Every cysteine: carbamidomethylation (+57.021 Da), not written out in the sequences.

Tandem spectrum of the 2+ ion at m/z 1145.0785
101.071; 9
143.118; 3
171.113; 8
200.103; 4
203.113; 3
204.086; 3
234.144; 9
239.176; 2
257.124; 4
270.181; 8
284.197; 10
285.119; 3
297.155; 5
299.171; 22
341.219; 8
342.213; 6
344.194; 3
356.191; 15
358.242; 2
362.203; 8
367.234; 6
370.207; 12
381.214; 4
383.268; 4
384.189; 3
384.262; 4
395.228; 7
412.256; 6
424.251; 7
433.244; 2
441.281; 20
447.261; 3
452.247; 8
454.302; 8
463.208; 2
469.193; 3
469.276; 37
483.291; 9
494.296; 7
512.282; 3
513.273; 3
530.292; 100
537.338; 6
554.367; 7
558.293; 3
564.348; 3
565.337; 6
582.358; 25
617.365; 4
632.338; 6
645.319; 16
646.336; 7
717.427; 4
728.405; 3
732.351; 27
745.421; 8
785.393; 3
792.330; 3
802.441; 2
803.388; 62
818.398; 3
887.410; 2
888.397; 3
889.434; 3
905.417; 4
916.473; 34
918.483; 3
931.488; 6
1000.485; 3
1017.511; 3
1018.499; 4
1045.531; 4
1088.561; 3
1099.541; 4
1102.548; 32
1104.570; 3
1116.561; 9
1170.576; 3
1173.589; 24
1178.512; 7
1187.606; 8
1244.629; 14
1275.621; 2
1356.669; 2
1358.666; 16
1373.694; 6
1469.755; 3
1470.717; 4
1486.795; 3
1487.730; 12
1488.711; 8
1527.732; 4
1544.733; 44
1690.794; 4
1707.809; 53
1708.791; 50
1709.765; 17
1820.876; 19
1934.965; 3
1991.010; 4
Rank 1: VAQGLIYGENAAWIASDPAQSK
Estimated probability: 0.99
Modifications: none | Precursor error: -0.6 ppm | Share of listed intensity explained: 72% | Cleavages seen: 19 of 21 | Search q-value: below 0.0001
Assignments:
* 101.07 = Imm-Q
* 143.12 = a2
* 171.11 = b2
* 200.10 = int AQ
* 234.14 = y2
* 257.12 = int AQG
* 284.20 = int GLI
* 297.16 = int PAQ
* 299.17 = b3
* 344.19 = y3-H2O
* 356.19 = b4
* 362.20 = y3
* 370.21 = int AQGL
* 384.19 = int PAQS
* 412.26 = int QGLI
* 433.24 = y4
* 441.28 = a5
* 447.26 = int GLIY
* 452.25 = b5-NH3
* 469.28 = b5
* 512.28 = y5-H2O
* 530.29 = y5
* 554.37 = a6
* 564.35 = b6-H2O
* 565.34 = b6-NH3
* 582.36 = b6
* 645.32 = y6
* 717.43 = a7
* 728.41 = b7-NH3
* 732.35 = y7
* 745.42 = b7
* 802.44 = b8
* 803.39 = y8
* 916.47 = y9
* 931.49 = b9
* 1045.53 = b10
* 1099.54 = b11-NH3
* 1102.55 = y10
* 1116.56 = b11
* 1170.58 = b12-NH3
* 1173.59 = y11
* 1187.61 = b12
* 1244.63 = y12
* 1356.67 = b13-NH3
* 1358.67 = y13
* 1373.69 = b13
* 1469.76 = b14-NH3
* 1544.73 = y15
* 1707.81 = y16
* 1820.88 = y17

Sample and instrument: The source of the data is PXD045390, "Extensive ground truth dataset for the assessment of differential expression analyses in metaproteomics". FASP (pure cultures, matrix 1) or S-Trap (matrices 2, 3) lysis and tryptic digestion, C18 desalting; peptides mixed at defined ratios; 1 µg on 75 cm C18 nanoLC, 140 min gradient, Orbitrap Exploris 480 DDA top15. The proteins were cleaved with trypsin. Mass spectrometer: Orbitrap Exploris 480. Fragmentation method: HCD.